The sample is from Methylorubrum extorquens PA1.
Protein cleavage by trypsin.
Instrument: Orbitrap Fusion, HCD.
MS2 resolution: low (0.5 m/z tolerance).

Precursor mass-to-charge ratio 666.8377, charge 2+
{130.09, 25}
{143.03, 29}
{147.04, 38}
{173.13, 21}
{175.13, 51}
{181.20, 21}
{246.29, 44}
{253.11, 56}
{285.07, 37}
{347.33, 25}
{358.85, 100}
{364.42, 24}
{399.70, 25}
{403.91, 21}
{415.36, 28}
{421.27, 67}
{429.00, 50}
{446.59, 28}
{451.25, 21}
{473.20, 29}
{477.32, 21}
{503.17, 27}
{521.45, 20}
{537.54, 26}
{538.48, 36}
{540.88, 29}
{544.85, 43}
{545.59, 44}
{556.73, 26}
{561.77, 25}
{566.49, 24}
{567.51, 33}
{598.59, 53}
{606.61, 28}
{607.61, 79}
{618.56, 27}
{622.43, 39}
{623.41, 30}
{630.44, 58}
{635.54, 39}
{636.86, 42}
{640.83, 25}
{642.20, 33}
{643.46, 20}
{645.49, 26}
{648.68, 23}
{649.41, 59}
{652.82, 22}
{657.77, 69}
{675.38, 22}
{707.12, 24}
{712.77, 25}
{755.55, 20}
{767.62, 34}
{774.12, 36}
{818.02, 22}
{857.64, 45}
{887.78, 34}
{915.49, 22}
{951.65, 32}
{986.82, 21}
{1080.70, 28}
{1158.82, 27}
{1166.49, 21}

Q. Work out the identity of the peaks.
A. 175.13 y1 +R; 347.33 y3 +GD; 630.44 y6 +ALV; 767.62 y7 +H; 951.65 y9 +AL; 1080.70 y10 +E; 540.88 y10(2+); 598.59 y11(2+) +D; 253.11 b2 +HD; 566.49 b5 +EAL; 675.38 a6; 657.77 precursor-H2O(2+)

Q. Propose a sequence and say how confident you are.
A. HDEALHALVGDR (confidence 99%)

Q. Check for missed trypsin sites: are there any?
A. Count: 0.

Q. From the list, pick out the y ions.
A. y1, y3, y6, y7, y9, y10 and y11.